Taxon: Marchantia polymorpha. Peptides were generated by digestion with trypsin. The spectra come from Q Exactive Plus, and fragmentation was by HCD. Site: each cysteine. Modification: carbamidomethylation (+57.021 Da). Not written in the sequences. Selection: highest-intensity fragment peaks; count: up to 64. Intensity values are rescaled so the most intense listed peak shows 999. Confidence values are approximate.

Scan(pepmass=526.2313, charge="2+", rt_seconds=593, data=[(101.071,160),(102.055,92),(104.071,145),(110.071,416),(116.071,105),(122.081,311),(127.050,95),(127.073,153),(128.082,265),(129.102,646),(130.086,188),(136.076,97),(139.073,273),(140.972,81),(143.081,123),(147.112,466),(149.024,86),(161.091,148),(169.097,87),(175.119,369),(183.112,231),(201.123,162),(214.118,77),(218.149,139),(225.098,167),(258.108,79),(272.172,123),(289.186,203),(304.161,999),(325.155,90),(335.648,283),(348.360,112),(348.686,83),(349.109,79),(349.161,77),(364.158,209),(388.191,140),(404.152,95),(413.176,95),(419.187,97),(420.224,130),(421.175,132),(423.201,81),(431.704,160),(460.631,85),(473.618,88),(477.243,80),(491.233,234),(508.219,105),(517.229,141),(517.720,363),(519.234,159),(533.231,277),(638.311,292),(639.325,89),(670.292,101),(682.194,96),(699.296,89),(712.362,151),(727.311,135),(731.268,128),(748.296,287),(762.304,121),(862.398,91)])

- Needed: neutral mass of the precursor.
  1050.448 Da; that is (m/z − 1.00728) times 2.

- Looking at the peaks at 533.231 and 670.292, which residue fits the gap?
  Peak-to-peak difference 137.061; matches histidine (H), residue mass 137.059.

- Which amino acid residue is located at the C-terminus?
  Arginine, R.

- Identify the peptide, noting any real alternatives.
  (-17.03)-QVNGHNDER
Posterior probability: 99%

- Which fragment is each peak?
  m/z 101.071: imm. Q
m/z 102.055: imm. E
m/z 110.071: imm. H
m/z 175.119: y1
m/z 183.112: a2
m/z 304.161: y2
m/z 335.648: y5^2
m/z 364.158: y6^2
m/z 419.187: y3
m/z 421.175: y7^2
m/z 491.233: a5
m/z 517.229: precursor-H2O^2
m/z 517.720: precursor-NH3^2
m/z 519.234: b5
m/z 533.231: y4
m/z 670.292: y5
m/z 727.311: y6
m/z 731.268: b7-NH3
m/z 748.296: b7
Another precursor seems to contribute: STSHSFDAAK, charge 2, m/z 525.75; its peaks: y1 147.112, y2 218.149, y3 289.186, b4 413.176, y6 638.311, b7 762.304